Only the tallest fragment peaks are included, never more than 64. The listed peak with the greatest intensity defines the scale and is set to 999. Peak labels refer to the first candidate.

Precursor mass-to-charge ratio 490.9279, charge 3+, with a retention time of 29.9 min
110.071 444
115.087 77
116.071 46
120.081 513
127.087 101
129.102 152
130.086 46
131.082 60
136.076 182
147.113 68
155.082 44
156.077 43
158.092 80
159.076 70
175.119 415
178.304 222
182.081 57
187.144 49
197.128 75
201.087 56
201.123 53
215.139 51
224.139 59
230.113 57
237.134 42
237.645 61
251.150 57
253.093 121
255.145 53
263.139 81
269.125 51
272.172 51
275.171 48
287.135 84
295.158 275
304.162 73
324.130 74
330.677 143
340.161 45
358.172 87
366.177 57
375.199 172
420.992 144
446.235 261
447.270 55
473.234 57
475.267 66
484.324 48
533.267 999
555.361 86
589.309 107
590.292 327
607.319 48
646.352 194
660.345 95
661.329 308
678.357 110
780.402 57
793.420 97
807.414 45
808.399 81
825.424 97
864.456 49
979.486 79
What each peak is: 175.119 is y1; 304.162 is y2; 375.199 is y3; 446.235 is y4; 533.267 is y5; 646.352 is y6; 793.420 is y7; 864.456 is y8; 979.486 is y9; 607.319 is b5; 678.357 is b6; 825.424 is b7; 158.092 is y1-NH3; 287.135 is y2-NH3; 358.172 is y3-NH3; 224.139 is b2-H2O; 475.267 is b4-NH3; 237.645 is b4-H2O++; 589.309 is b5-H2O; 590.292 is b5-NH3; 295.158 is b5-H2O++; 660.345 is b6-H2O; 661.329 is b6-NH3; 330.677 is b6-H2O++; 807.414 is b7-H2O; 808.399 is b7-NH3; 131.082 is SA-CO internal; 159.076 is SA internal; 201.087 is AE internal; 201.123 is IS internal; 230.113 is SAA internal; 251.150 is IH internal; 253.093 is HD internal; 324.130 is HDA internal; 366.177 is IHD internal; 110.071 is imm. H; 120.081 is imm. F
Best match: QLIHDAFISAAER (very high)
Modifications: none
Chemical formula: C65H103N19O20
Theoretical neutral mass: 1469.7627 Da
Bonds covered: 9 of 12
From protein: Proteasome subunit beta (O3P69_014914, A0AAW0TZX2)
Observed mass: 1469.762 Da

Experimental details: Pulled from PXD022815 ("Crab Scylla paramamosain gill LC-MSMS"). This sample is of Scylla paramamosain origin. The protease here was trypsin. For these measurements the instrument was Orbitrap Fusion Lumos and fragmentation was done by HCD.